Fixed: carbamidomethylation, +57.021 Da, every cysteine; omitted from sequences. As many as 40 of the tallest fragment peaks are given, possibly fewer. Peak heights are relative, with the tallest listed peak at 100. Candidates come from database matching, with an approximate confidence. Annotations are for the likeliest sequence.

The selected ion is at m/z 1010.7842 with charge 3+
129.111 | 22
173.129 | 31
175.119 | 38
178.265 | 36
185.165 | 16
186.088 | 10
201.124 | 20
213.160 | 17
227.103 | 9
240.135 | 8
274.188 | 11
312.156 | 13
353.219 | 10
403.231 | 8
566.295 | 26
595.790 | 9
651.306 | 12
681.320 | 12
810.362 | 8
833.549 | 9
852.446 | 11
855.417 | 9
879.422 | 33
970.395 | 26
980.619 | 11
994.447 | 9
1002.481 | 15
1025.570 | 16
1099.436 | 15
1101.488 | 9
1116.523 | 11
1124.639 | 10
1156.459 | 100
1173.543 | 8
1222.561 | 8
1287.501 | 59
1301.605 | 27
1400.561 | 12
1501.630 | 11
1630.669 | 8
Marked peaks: y1 at 175.12, y3 at 403.23, y4 at 566.30, y5 at 681.32, y6 at 810.36, y7 at 970.40, y8 at 1099.44, y9 at 1156.46, y10 at 1287.50, y12 at 1501.63, y13 at 1630.67, b2 at 201.12, b8 at 855.42, b9 at 1002.48, b10 at 1116.52, b11 at 1173.54, b12 at 1301.61, b12++ at 651.31, a2 at 173.13, internal AN at 186.09
First choice: TVANANHFFNGQVETLMGECEDYLDR, 0.99
Theoretical neutral mass: 3029.3284 Da
Mass error: +0.8 ppm
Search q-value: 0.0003
Source protein: Alpha/beta hydrolase protein (RHE_CH02255, Q2K801)
Neutral mass: 3029.331 Da

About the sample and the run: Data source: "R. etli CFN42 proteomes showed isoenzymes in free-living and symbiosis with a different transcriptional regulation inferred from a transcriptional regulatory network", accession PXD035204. The sample is from Rhizobium etli CFN 42. Sample conditions: strain: CFN42; material: free-living cells; setting: free-living culture; time: 6 h growth; medium: minimal medium with ammonium chloride and succinate. Proteins were digested with trypsin. MS/MS on LTQ, fragmentation by HCD.